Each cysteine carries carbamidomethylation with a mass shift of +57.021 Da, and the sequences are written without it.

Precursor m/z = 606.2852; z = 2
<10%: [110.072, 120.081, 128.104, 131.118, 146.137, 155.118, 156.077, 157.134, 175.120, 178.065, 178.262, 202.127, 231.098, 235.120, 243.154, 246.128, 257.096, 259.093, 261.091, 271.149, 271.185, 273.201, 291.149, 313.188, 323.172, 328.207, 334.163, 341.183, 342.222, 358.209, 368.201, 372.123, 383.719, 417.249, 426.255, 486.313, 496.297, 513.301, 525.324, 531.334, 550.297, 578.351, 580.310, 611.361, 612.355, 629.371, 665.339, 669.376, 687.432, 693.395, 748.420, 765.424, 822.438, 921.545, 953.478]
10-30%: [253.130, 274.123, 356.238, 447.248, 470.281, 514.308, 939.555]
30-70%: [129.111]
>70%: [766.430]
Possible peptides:
1. EEMEIYIER: 90%
Calculated monoisotopic mass: 1210.5540 Da
Precursor mass error: +1.5 ppm
Explained intensity: 5%
Source protein: Pseudouridine-5'-phosphate glycosidase (psuG, Q2K7T1)
Organism: Rhizobium etli
Precursor neutral mass: 1210.556 Da
Order not shown by the fragments: I7-E8
Peak identities: y1 at 175.120, y3 at 417.249, y4 at 580.310, y5 at 693.395, y6 at 822.438, y7 at 953.478, b2 at 259.093, b3-H2O at 372.123, a2 at 231.098

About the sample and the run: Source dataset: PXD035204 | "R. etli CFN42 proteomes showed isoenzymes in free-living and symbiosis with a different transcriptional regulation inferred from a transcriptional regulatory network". Sample: Rhizobium etli CFN 42. Sample conditions: strain: CFN42; material: free-living cells; setting: free-living culture; time: 6 h growth; medium: minimal medium with ammonium chloride and succinate. Peptides were produced with trypsin as the protease. How were the spectra acquired? On LTQ, using HCD.